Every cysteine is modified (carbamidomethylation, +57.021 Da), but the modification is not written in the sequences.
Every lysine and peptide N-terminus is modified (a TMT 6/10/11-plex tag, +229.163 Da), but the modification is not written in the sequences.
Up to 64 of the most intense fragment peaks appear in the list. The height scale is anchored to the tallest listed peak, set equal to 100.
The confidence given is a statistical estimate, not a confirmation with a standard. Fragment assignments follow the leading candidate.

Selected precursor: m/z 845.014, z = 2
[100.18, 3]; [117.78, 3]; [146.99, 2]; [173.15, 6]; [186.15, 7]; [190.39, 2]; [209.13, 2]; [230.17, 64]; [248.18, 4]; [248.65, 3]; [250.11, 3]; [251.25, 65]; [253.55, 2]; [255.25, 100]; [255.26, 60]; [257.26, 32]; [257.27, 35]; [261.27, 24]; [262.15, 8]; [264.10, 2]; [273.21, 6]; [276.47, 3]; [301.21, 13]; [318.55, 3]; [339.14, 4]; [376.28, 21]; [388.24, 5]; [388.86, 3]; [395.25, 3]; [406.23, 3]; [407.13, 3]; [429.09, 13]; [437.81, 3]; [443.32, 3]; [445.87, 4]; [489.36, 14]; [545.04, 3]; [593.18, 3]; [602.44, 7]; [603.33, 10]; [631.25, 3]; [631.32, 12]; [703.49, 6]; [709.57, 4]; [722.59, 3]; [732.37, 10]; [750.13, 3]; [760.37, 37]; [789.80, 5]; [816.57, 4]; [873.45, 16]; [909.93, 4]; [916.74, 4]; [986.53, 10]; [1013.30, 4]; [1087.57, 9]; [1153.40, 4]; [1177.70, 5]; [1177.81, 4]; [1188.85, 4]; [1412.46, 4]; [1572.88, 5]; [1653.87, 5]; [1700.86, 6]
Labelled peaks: 376.28: y1 +K, 489.36: y2 +L, 602.44: y3 +I, 703.49: y4 +T, 816.57: y5 +L, 301.21: b1 +A, 388.24: b2 +S, 631.32: b4 +NE, 760.37: b5 +E, 873.45: b6 +I, 986.53: b7 +L, 1087.57: b8 +T, 273.21: a1, 603.33: a4, 732.37: a5, 230.17: whole tag
Ranked matches:
1. ASNEEILTILK [0.99]
Explained intensity: 34%; Bond coverage: 9 of 10; Precursor neutral mass: 1688.013 Da

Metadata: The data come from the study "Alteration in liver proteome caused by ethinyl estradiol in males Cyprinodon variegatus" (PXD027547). Source organism: Cyprinodon variegatus. The sample: run type: fraction series; material: liver; sex: male; TMT mix: 5 ethinyl estradiol 100 ng/L pools and 5 solvent control (DMSO) pools; time: 7 days exposure. Proteins were digested with trypsin. Spectra from LTQ Orbitrap Elite.